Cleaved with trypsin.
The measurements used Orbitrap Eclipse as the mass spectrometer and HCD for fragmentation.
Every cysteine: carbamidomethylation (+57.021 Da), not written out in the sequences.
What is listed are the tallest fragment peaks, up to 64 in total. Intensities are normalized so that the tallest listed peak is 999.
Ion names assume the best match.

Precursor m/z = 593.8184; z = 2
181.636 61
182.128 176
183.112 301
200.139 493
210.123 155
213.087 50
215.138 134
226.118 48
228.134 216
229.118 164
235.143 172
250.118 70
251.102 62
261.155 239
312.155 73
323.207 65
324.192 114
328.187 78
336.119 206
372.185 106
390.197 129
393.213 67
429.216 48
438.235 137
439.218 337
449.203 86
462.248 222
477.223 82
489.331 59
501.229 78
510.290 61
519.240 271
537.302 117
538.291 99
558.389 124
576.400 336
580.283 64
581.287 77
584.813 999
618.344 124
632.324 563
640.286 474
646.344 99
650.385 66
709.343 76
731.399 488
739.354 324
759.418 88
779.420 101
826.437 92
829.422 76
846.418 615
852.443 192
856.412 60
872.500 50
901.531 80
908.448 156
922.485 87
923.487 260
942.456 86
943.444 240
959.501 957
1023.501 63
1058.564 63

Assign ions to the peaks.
{"200.139": "a2+", "210.123": "b2-H2O+", "228.134": "b2+", "229.118": "internal LD", "261.155": "y2+", "323.207": "b3-H2O+", "324.192": "b3-NH3+", "328.187": "internal VLD", "372.185": "y3-H2O+", "390.197": "y3+", "438.235": "b4-H2O+", "439.218": "b4-NH3+", "501.229": "y4-H2O+", "519.240": "y4+", "537.302": "b5-H2O+", "538.291": "b5-NH3+", "584.813": "prec-H2O++", "632.324": "y5+", "650.385": "b6-H2O+", "779.420": "b7-H2O+", "846.418": "y7+", "959.501": "y8+", "1023.501": "b9-NH3+", "1058.564": "y9+"}

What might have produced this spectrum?
QVLDVLEENK
Reliability: 99%
Competing matches: none in contention

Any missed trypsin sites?
None were missed.

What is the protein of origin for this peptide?
ISWI chromatin-remodeling complex ATPase ISW1 (ISW1, P38144), residues 135 to 144.

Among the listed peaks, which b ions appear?
b2.